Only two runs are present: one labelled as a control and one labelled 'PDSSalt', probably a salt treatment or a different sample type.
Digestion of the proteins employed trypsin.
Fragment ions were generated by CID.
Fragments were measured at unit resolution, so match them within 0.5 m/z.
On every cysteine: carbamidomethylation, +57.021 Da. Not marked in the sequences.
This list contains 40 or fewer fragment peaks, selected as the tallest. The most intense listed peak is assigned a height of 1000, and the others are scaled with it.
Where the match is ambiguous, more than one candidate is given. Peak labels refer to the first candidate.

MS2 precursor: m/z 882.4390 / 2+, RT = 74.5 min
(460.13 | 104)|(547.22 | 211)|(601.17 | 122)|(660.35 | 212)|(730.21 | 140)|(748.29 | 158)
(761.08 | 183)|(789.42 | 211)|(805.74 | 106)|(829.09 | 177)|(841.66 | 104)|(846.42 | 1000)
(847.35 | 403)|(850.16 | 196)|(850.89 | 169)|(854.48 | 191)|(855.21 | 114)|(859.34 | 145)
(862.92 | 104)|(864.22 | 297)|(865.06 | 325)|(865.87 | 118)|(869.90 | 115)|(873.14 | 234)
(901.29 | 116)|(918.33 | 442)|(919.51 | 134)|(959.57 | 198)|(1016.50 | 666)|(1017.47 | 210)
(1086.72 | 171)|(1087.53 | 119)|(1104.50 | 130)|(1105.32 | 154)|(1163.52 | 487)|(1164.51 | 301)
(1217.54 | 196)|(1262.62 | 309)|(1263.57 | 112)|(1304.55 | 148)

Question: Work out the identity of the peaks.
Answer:
y4 460.13
y5 +S 547.22
y6 +L 660.35
y7 +E 789.42
y8 +G 846.42
y9 +L 959.57
y10 +G 1016.50
y11 +M[+15.9949] 1163.52
y12 +V 1262.62
y14 2+ +EE 761.08
b6 601.17
b7 +M[+15.9949] 748.29
b9 +GL 918.33
b11 +GE 1104.50
b12 +L 1217.54
b13 +S 1304.55
b7-H2O 730.21
y8 iso1 847.35
b9 iso1 919.51
y10 iso1 1017.47
y11 iso1 1164.51
y12 iso1 1263.57

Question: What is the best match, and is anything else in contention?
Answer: SGVEEVM[+15.9949]GLGELSALEK
Conf.: very high, 99%
Alternative assignments: none found